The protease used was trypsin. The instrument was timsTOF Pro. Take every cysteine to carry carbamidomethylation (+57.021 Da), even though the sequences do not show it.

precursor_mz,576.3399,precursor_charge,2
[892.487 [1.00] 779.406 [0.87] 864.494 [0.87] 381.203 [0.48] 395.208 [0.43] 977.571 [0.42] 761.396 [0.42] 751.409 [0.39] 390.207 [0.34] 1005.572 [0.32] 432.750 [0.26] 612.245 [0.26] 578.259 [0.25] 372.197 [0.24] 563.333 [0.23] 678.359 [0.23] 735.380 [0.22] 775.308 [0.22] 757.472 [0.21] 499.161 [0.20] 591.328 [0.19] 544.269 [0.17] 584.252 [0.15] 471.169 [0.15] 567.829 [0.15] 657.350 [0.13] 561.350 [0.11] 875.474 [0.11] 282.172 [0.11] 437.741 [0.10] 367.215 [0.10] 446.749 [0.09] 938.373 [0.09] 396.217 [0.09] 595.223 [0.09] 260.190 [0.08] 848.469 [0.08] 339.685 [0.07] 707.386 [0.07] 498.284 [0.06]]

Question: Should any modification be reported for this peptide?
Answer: Modifications to report: none.

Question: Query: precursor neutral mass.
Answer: 1150.665 Da, the result of (m/z minus 1.00728) times 2.

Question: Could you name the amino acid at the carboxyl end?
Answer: Lysine, i.e. K.

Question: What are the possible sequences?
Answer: RTHPVSTIIK
Est. probability: 98%

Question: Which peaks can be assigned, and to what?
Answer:
  892.487 b8
  779.406 b7
  864.494 a8
  381.203 b7-H2O^2
  395.208 b3
  977.571 y9-H2O
  761.396 b7-H2O
  751.409 a7
  390.207 b7^2
  1005.572 b9
  563.333 a5
  678.359 b6
  757.472 y7
  591.328 b5
  567.829 prec-NH3^2
  561.350 y5
  437.741 b8-H2O^2
  367.215 a3
  446.749 b8^2
  260.190 y2
  339.685 b6^2
  498.284 PVSTI internal